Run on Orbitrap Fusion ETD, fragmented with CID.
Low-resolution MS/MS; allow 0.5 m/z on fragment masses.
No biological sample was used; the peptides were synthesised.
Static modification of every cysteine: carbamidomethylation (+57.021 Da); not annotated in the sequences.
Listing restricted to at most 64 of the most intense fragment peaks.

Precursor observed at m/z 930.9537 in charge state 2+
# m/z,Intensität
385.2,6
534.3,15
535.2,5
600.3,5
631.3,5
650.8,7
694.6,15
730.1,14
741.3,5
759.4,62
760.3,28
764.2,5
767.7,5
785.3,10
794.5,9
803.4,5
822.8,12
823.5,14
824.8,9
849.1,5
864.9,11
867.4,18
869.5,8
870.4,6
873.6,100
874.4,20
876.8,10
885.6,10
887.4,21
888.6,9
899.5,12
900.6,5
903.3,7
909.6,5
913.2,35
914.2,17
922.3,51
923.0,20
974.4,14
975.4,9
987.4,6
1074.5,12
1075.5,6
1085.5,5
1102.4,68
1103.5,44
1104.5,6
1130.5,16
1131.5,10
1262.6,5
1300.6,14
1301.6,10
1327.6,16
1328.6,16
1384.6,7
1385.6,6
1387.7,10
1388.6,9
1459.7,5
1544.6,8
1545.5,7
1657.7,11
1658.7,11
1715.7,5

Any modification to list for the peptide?
No modification to report.

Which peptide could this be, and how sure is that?
1. DTWASGIRSQPQGCLGK (prob. 99%)

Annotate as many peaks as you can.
[(873.6, "y16(2+)"), (1102.4, "b10"), (759.4, "y7"), (922.3, "precursor-H2O(2+)"), (1103.5, "b10 isotope"), (760.3, "y7 isotope"), (887.4, "y8 or b8"), (1130.5, "y10"), (1327.6, "b12"), (1328.6, "b12 isotope"), (534.3, "y5"), (694.6, "y13(2+)"), (974.4, "y9 or b9"), (730.1, "y14(2+)"), (1300.6, "y12"), (822.8, "y15(2+)"), (1074.5, "a10"), (1657.7, "b15"), (1658.7, "b15 isotope"), (1387.7, "y13"), (1301.6, "y12 isotope"), (1131.5, "y10 isotope"), (1388.6, "y13 isotope"), (1544.6, "b14"), (650.8, "y12(2+)"), (1545.5, "b14 isotope"), (1384.6, "b13"), (385.2, "b3-H2O"), (1385.6, "b13 isotope"), (741.3, "y7-H2O"), (1085.5, "b10-NH3"), (535.2, "y5 isotope")]

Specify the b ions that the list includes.
b10, b12, b13, b14 and b15.

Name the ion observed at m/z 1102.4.
That peak, m/z 1102.4, is b10: the first 10 residues (DTWASGIRSQ), charge 1+.

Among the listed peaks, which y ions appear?
y5, y7, y10, y12, y13, y14, y15 and y16.